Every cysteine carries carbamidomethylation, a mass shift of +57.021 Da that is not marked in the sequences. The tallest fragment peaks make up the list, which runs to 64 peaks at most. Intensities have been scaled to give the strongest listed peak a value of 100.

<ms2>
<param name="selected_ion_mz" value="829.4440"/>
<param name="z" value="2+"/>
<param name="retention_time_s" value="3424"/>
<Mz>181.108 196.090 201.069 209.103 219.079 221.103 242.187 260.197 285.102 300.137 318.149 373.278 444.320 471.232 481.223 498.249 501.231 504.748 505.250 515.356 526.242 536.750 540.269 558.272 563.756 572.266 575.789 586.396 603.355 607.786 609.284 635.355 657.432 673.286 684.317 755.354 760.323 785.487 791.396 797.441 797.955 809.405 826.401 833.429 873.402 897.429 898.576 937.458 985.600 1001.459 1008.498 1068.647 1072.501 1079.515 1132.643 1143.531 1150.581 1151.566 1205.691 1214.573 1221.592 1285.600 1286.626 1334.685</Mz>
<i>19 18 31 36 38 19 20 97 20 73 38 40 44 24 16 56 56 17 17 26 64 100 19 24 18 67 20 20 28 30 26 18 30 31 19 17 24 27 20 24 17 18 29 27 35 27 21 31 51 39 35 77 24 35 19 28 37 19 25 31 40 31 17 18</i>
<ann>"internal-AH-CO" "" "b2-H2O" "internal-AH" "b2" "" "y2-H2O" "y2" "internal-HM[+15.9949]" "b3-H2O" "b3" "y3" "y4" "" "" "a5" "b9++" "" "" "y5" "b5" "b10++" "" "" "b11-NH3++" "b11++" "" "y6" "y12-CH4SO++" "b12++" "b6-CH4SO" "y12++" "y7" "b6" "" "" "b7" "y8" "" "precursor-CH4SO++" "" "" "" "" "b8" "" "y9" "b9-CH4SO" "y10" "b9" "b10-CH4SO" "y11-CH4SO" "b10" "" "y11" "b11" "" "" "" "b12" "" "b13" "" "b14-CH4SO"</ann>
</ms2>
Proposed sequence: MSVAHM[+15.9949]SLQAAAALLK (prob. 99%)
PTMs: oxidation on M6; Molecular formula: C71H124N20O21S2; Precursor mass error: +2.6 ppm; Matched intensity: 75%; Bond coverage: 13 of 15; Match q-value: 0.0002; From protein: Inactive rhomboid protein 2 (RHBDF2, Q6PJF5); Species: Homo sapiens; Stretches of unproven order: M1-S2, L15-K16

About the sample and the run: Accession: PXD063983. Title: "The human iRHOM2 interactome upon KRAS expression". The sample analysed here came from Homo sapiens. The proteins were cleaved with trypsin. The fragmentation method was HCD, and the measurements were made on Q Exactive.